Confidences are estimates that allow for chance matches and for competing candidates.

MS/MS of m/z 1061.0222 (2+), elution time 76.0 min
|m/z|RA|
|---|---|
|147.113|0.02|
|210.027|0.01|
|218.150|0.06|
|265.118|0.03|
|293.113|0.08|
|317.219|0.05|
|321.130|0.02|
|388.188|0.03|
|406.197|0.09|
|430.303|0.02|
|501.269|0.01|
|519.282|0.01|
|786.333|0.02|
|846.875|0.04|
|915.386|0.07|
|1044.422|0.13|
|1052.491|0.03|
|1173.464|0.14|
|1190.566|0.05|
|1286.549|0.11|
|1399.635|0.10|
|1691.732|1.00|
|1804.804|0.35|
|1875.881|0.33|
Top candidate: EYLLEEEQRGGEEEIVAK - probable, 90%
Modifications: none
Elemental formula: C91H145N23O35
Theoretical neutral mass: 2120.0273 Da
Error: +1.2 ppm
Explained intensity: 52%
Bond coverage: 8 of 17
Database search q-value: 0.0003
Assignments: 147.113 y1, 218.150 y2, 317.219 y3, 430.303 y4, 293.113 b2, 406.197 b3, 519.282 b4, 1190.566 b9, 1691.732 b14, 388.188 b3-H2O, 501.269 b4-H2O, 265.118 a2

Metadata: Species of origin: Chlamydomonas reinhardtii. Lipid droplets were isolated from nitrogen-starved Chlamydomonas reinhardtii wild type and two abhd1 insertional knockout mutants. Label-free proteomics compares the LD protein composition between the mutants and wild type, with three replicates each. Sample conditions: material: isolated lipid droplets; treatment: nitrogen starvation; genotype: wild type. Proteins were subjected to digestion with trypsin. MS instrument: Q Exactive HF.